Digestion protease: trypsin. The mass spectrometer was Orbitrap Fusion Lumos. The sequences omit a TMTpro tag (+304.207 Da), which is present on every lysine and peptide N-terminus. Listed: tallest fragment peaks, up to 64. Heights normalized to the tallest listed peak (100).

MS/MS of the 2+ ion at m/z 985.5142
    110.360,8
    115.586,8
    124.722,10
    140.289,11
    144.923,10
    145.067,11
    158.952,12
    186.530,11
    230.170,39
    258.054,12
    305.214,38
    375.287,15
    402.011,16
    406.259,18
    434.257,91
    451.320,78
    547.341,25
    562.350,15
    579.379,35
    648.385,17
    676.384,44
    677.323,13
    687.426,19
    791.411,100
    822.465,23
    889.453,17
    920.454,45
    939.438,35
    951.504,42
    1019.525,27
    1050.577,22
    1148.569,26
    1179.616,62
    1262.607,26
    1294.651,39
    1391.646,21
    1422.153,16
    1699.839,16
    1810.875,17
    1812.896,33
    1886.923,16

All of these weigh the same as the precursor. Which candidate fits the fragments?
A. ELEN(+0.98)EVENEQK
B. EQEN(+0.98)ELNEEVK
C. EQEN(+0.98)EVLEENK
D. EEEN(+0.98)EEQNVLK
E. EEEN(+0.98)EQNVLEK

The peptide is ELEN(+0.98)EVENEQK (A). Matched fragment ions of the b and y series: 16 for A, 2 for B, 2 for C, 2 for D and 2 for E.

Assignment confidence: 99%
Annotation: 791.41 b4 | 434.26 b1 | 451.32 y1 | 1179.62 y7 | 920.45 b5 | 676.38 b3 | 951.50 y5 | 1294.65 y8 | 305.21 whole tag | 579.38 y2 | 1019.53 b6 | 1148.57 b7 | 1262.61 b8 | 547.34 b2 | 822.47 y4 | 1050.58 y6 | 1391.65 b9 | 406.26 a1 | 648.39 a3 | 562.35 y2-17